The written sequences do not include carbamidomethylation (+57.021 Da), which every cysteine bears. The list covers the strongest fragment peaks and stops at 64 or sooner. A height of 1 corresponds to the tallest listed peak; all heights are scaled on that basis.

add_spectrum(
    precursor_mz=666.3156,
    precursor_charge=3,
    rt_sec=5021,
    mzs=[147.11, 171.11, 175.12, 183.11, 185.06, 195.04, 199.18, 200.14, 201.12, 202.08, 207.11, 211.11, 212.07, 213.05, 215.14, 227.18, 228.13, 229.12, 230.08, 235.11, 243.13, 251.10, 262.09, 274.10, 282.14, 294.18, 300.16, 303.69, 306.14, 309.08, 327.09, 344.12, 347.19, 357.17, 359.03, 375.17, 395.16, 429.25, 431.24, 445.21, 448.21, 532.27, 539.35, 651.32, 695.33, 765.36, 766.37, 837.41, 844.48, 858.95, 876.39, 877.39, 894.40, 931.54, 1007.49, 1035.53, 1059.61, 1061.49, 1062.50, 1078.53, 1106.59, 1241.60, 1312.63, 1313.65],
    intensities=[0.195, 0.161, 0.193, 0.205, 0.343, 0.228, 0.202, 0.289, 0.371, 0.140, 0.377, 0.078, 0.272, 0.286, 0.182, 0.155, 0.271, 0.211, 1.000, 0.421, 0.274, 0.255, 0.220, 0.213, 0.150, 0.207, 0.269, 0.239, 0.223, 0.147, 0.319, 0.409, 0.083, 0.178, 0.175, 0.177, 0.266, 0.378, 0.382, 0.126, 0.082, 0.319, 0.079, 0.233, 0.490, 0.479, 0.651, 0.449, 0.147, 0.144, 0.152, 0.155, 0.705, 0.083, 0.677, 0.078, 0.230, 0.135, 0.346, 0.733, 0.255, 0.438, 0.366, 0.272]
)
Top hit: DNNIEVAYALENGYHFK [0.99]
Mods: none; Chemical formula: C90H129N23O29; Calculated mass: 1995.9327 Da; Precursor mass error: -3.8 ppm; Share of listed intensity explained: 59%; Cleavages seen: 12 of 16; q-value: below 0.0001; Precursor neutral mass: 1995.925 Da
Fragment annotation: 147.11 y1, 200.14 internal-NI-28, 201.12 internal-EV-28, 202.08 a2, 207.11 internal-AY-28, 211.11 internal-EV-18, 212.07 b2-18, 213.05 b2-17, 215.14 internal-IE-28, 228.13 internal-NI, 229.12 internal-EV, 230.08 b2, 235.11 internal-AY, 243.13 internal-IE, 282.14 internal-EVA-18, 294.18 y2, 300.16 internal-EVA, 306.14 internal-AYA, 327.09 b3-17, 344.12 b3, 357.17 internal-NIE, 431.24 y3, 651.32 y5, 765.36 y6, 876.39 y7-18, 877.39 y7-17, 894.40 y7, 1007.49 y8, 1061.49 y9-17, 1078.53 y9, 1241.60 y10, 1312.63 y11
Further peaks fit a co-eluting peptide: IGYNLELSGDVAAYGQAEK, 3+, precursor 666.66. Ions: 171.11 b2, 347.19 y3, 532.27 y5, 695.33 y6, 766.37 y7, 837.41 y8, 1062.50 b10

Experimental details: The sample under study is from Streptococcus mutans serotype C. The sample: material: cytoplasmic membrane; medium: Terleckyj defined medium; genotype: wild type. Cleaved with trypsin. Recorded on Q Exactive HF.